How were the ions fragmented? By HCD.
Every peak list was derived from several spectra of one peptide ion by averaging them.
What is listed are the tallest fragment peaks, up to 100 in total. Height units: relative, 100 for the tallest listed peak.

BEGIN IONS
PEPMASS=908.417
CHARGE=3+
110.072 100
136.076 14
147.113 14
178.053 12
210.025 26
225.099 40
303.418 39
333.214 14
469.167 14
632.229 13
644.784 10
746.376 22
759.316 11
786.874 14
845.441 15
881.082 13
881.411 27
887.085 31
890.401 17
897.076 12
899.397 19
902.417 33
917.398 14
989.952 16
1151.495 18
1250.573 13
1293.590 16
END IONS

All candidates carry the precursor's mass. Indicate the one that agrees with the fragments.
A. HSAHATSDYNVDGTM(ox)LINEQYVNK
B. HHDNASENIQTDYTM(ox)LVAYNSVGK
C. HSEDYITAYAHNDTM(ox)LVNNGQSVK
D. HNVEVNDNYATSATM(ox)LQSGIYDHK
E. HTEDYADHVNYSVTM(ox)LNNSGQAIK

Best fit: C

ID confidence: 99%
Ion assignments:
  110.072 imm. H
  225.099 b2
  902.417 p-18^3
  887.085 p-64^3
  746.376 y7
  899.397 b8-18
  1151.495 b10
  1293.590 y23^2
  989.952 y18^2
  845.441 y8
  333.214 y3
  786.874 y14^2
  469.167 b4
  147.113 y1
  917.398 b8
  136.076 imm. Y
  632.229 b5
  759.316 b13^2
  644.784 b11^2